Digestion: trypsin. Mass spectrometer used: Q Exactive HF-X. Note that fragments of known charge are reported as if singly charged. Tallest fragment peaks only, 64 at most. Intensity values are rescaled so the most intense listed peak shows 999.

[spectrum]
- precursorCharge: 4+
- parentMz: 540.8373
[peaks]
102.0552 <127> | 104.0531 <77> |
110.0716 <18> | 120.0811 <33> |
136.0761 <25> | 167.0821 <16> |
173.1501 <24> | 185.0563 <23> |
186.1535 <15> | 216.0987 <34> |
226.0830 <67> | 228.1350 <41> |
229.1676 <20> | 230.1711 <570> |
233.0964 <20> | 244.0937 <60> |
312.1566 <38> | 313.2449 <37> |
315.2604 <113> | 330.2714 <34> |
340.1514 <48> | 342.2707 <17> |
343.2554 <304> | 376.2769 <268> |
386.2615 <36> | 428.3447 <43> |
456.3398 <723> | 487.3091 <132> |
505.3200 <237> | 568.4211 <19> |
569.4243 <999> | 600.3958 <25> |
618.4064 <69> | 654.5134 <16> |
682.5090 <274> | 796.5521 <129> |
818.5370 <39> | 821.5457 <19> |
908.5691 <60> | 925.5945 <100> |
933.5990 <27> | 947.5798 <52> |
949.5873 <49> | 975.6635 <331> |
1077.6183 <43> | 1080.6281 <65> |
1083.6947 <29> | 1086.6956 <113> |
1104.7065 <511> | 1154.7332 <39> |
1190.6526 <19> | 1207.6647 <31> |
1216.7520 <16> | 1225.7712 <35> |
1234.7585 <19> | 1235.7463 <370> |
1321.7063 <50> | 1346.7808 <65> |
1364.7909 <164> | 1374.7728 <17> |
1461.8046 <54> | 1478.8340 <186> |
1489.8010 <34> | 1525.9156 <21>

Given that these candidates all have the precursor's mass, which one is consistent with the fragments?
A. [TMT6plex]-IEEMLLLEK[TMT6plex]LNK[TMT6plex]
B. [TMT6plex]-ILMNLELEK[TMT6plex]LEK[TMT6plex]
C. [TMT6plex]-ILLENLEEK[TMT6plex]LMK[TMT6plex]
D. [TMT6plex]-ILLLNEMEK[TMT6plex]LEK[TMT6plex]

The answer is D. How many b and y ions match? 2 for A, 8 for B, 6 for C and 14 for D.

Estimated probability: 99%
Assigned peaks: y1 at 376.2769; y2 at 505.3200; y3 at 618.4064; y4 at 975.6635; y5 at 1104.7065; y6 at 1235.7463; y7 at 1364.7909; y8 at 1478.8340; b1 at 343.2554; b2 at 456.3398; b3 at 569.4243; b4 at 682.5090; b5 at 796.5521; b6 at 925.5945; y2-H2O at 487.3091; y3-H2O at 600.3958; y5-H2O at 1086.6956; y7-H2O at 1346.7808; y8-NH3 at 1461.8046; b6-NH3 at 908.5691; b9-NH3 at 1525.9156; a1 at 315.2604; a2 at 428.3447; a4 at 654.5134; NE-CO internal at 216.0987; NE-H2O internal at 226.0830; LN internal at 228.1350; NE internal at 244.0937; imm. E at 102.0552; imm. M at 104.0531; cleaved tag at 230.1711